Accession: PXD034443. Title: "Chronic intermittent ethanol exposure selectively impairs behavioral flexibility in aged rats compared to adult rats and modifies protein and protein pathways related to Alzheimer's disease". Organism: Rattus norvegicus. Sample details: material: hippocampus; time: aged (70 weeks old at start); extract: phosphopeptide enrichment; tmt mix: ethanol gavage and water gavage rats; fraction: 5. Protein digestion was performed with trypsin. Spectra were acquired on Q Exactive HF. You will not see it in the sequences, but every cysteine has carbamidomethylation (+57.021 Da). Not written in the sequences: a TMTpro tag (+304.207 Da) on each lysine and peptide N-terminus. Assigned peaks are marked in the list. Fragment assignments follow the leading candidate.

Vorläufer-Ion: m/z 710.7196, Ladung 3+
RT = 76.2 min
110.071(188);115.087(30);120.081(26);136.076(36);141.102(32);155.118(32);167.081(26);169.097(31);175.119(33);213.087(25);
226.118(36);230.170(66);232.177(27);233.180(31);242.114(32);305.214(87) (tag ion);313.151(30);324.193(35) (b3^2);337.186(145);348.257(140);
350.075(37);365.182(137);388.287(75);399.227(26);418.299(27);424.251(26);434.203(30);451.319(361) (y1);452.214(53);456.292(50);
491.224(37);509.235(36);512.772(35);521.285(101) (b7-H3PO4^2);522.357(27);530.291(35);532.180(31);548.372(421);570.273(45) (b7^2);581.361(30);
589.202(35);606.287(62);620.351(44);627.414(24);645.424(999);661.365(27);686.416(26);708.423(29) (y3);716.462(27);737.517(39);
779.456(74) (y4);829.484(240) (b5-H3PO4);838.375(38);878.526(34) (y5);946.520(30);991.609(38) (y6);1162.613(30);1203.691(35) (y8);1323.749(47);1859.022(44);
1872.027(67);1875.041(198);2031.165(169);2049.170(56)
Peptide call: EGRLS[Phospho]PDIVAEQK
Assignment confidence: 99%
PTMs: phosphorylation on S5 | Formula: C77[13C]14H155N20[15N]4O31P | Calculated monoisotopic mass: 2129.1379 Da | Matched intensity: 21% | Backbone bonds with an ion: 7 of 12 | Source protein: NAD(P)H dehydrogenase [quinone] 1 (Nqo1, P05982) | Taxon: Rattus norvegicus | Observed mass: 2129.137 Da | Residues the ladder does not order: E1-R3, L4-S5, P6-D7, E11-Q12